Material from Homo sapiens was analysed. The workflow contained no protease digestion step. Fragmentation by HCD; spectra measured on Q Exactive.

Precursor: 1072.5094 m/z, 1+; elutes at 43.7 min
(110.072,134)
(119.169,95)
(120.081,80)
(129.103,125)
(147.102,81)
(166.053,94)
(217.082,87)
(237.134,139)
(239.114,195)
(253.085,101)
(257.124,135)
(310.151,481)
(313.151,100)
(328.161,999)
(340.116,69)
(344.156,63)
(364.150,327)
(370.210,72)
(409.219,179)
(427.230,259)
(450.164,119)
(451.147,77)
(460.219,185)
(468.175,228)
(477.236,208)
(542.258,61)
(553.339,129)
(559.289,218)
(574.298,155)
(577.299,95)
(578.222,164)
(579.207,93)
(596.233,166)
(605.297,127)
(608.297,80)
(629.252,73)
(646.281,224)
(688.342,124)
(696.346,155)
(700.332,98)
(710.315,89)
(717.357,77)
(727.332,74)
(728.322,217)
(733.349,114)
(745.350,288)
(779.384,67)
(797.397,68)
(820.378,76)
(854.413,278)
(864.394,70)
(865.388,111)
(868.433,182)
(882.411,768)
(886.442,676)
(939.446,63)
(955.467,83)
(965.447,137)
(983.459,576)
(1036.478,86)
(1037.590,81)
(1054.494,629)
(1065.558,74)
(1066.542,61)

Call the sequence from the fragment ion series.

Precursor record: m/z 1072.5094 | charge 1+ | neutral mass 1071.502 Da.

For the y series, read from the C-terminus and start from water plus a proton (19.018):
y? 328.161: +309.143 = a stretch that the mass alone does not identify
y? 427.230: +99.069 = V
y? 574.298: +147.068 = F
y? 688.342: +114.044 = N
y? 886.442: +198.100 = perhaps P + T (order unknown)
Delta mass, final y ion to intact peptide (MH+): 186.07 = perhaps W, or A + D, or E + G (order unknown)

Starting from a proton (1.007), the b series reads from the N-terminus:
b? 646.281: +645.274 = a stretch that the mass alone does not identify
b? 745.350: +99.069 = V
b? 882.411: +137.061 = H
b? 983.459: +101.048 = T
Last b ion to whole peptide (MH+, less water): 71.04 = A

That gives [186.07][198.100]NFVHTA; these steps do not settle the rest.

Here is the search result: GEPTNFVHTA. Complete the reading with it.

Gap 186.07 -> GE (186.064)
Gap 198.100 -> PT (198.100)
The peptide's calculated mass is 1071.499 Da.

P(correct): 0.99
Fragment assignments: 328.161 = y3, 882.411 = b8, 886.442 = y8, 1054.494 = precursor-H2O, 983.459 = b9, 310.151 = y3-H2O, 745.350 = b7, 854.413 = a8, 427.230 = y4, 646.281 = b6, 559.289 = int. PTNFV, 728.322 = b7-NH3, 239.114 = int. HT, 460.219 = int. PTNF, 868.433 = y8-H2O, 409.219 = y4-H2O, 574.298 = y5, 696.346 = int. PTNFVH, 237.134 = int. VH, 965.447 = b9-H2O, 110.072 = immonium H, 688.342 = y6, 865.388 = b8-NH3, 313.151 = int. PTN, 955.467 = a9, 120.081 = immonium F, 717.357 = a7, 629.252 = b6-NH3, 864.394 = b8-H2O